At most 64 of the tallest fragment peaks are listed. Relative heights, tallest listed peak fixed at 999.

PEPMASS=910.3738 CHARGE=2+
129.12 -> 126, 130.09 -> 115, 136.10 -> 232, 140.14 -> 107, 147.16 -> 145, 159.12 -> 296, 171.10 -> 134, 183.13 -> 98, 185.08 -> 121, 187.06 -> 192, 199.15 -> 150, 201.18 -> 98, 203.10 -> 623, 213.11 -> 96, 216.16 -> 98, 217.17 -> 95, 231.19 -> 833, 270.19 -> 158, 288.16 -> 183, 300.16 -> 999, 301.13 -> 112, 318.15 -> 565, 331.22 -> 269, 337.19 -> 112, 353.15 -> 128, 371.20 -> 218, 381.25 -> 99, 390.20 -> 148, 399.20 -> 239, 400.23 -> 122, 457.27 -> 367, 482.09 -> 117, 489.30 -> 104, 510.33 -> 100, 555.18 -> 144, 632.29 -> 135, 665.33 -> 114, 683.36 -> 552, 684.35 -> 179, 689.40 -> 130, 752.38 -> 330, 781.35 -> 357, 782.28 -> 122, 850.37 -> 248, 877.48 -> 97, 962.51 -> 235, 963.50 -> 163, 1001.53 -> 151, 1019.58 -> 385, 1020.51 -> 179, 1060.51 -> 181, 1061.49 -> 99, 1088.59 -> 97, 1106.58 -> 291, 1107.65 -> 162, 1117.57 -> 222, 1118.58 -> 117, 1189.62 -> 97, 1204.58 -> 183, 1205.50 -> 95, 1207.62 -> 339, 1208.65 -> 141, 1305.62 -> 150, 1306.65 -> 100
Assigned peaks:
mz,ion
147.16,y(1) +K
331.22,y(3) +PS
555.18,y(5) +GS(ph)
781.35,y(7) +PE
231.19,b(2) +TE
318.15,b(3) +S
129.12,y(1)-H2O
216.16,y(2)-H2O
457.27,y(5)-H3PO4
683.36,y(7)-H3PO4
850.37,y(8)-H3PO4
1060.51,y(10)-H3PO4
1117.57,y(11)-H3PO4
1204.58,y(12)-H3PO4
1305.62,y(13)-H3PO4
213.11,b(2)-H2O
300.16,b(3)-H2O
399.20,b(4)-H2O
203.10,a(2)
782.28,y(7) iso1
1118.58,y(11)-H3PO4 iso1
1205.50,y(12)-H3PO4 iso1
1306.65,y(13)-H3PO4 iso1
Interpretation: TESVTSGPLS(ph)PEGS(ph)PSK
Estimated probability: 98%
PTMs: phosphorylation on S10 and phosphorylation on S14 | Molecular formula: C69H116N18O35P2 | Calculated mass: 1818.7326 Da | Mass error: +0.3 ppm | Share of listed intensity explained: 51% | Protein: Beta-adducin (Add2, Q9QYB8) | Location: 683-699 | Measured neutral mass: 1818.733 Da | Order not shown by the fragments: T1-E2, V4-S10, P11-E12, G13-S14, P15-S16

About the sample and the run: The analysed material came from Mus musculus. The experiment used Orbitrap Fusion Lumos as its mass spectrometer. Fragment masses are of low resolution, good to about 0.5 m/z.